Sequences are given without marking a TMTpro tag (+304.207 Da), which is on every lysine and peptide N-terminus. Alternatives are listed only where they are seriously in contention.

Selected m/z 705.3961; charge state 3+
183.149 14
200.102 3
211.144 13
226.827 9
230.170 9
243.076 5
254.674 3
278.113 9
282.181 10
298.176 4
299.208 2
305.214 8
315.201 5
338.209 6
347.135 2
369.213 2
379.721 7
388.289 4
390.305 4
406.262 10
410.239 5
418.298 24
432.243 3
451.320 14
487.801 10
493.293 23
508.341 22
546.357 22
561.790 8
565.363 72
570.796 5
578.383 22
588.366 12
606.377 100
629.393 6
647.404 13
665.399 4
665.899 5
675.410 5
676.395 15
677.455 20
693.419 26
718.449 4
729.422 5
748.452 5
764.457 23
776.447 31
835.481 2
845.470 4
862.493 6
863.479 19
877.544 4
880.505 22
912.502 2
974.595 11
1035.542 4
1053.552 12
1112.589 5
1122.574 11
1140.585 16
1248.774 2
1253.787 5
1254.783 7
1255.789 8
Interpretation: IQTESW[Trp->Kynurenin]SPLAQGGK, 90%
Molecular formula: C81[13C]14H154N20[15N]4O29
Monoisotopic mass: 2113.1665 Da
Mass error: +0.0 ppm
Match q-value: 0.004
Measured neutral mass: 2113.166 Da
Fragment annotation:
PL-CO internal: 183.15
AQ internal: 200.10
PL internal: 211.14
y2^2: 254.67
SW[Trp->Kynurenin] internal: 278.11
PLA internal: 282.18
SPL internal: 298.18
cleaved tag: 305.21
SPLA internal: 369.21
a1: 390.31
PLAQ internal: 410.24
b1: 418.30
y1: 451.32
y7^2: 487.80
y2: 508.34
b2: 546.36
y3: 565.36
b3-H2O: 629.39
b3: 647.40
y4-H2O: 675.41
y4-NH3: 676.40
y4: 693.42
a4: 748.45
y5: 764.46
b4: 776.45
a5: 835.48
b5-H2O: 845.47
b5: 863.48
y6: 877.54
y7: 974.60
b6-H2O: 1035.54
b6: 1053.55
a7: 1112.59
b7-H2O: 1122.57
b7: 1140.59

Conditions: Peptides were produced with trypsin as the protease. Spectra were acquired on Orbitrap Fusion Lumos.